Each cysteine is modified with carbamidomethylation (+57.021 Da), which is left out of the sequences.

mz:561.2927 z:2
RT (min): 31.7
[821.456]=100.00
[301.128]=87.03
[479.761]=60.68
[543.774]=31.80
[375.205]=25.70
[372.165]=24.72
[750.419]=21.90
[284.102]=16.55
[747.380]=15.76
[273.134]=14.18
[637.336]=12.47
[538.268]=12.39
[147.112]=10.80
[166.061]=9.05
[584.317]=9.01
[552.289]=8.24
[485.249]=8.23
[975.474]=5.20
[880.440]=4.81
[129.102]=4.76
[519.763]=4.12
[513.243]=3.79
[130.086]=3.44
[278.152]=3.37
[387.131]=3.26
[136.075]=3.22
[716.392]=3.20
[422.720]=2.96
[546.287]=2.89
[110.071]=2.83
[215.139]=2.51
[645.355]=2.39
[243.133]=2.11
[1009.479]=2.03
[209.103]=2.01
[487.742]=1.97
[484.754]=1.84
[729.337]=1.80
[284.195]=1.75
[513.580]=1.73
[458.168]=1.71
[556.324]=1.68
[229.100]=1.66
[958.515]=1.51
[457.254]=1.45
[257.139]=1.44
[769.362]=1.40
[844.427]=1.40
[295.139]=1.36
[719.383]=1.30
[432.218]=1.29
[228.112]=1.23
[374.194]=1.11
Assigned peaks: {"Imm-H": 110.07, "y1-H2O": 129.10, "y1-NH3": 130.09, "Imm-Y": 136.08, "y1": 147.11, "internal-HA": 209.10, "internal-PM": 229.10, "a2": 273.13, "y2": 278.15, "internal-AIV": 284.20, "b2": 301.13, "b3": 372.17, "b6^2+": 374.19, "y3": 375.21, "b7^2+": 422.72, "a4": 457.25, "y8^2+": 479.76, "b4": 485.25, "y4": 538.27, "precursor-H2O^2+": 552.29, "a5": 556.32, "b5": 584.32, "y5": 637.34, "a6": 719.38, "b6": 747.38, "y6": 750.42, "y7": 821.46, "b7": 844.43, "y8": 958.52, "b8": 975.47}
Top hit: YHAIVYPMK
Certainty: 0.99
Modified residues: none
Monoisotopic mass: 1120.5739 Da
Cleavages seen: 8 of 8
Residues whose order the peaks leave open: none

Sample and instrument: Sample conditions: run type: standard. Precursors were fragmented using HCD. Source: synthetic peptides.